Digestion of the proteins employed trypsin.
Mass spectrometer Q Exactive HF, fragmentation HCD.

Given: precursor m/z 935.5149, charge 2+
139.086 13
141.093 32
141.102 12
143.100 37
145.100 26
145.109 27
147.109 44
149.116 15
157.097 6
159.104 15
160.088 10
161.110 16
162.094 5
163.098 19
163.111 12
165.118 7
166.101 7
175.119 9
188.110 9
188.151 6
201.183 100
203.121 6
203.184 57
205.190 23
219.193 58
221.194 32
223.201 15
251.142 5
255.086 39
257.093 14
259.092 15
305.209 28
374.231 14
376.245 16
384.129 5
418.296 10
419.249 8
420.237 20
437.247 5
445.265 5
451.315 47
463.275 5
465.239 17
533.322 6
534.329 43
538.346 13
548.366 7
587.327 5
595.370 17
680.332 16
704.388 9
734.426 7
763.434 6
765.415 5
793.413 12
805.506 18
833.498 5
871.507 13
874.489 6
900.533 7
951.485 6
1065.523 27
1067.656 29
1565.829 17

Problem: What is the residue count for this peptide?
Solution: A total of 12 residues.

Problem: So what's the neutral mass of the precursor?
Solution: By the relation M = (m/z − 1.00728) × 2, M is 1869.015 Da.

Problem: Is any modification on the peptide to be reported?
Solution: Yes, it bears an iTRAQ 8-plex tag on the N-terminus, carbamidomethylation on C1 and an iTRAQ 8-plex tag on K12.

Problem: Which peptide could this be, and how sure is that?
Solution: [iTRAQ8plex]-C[Carbamidomethyl]SQLTGNPLGSK[iTRAQ8plex], 99%

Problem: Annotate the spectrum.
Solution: y1 = 451.315 | y2 = 538.346 | y3 = 595.370 | y5 = 805.506 | b1 = 465.239 | b3 = 680.332 | b4 = 793.413 | b6 = 951.485 | b7 = 1065.523 | a1 = 437.247 | a4 = 765.415 | whole tag = 305.209

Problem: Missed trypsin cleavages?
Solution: No missed sites.

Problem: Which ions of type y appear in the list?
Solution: y1, y2, y3 and y5.

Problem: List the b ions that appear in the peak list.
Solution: b1, b3, b4, b6 and b7.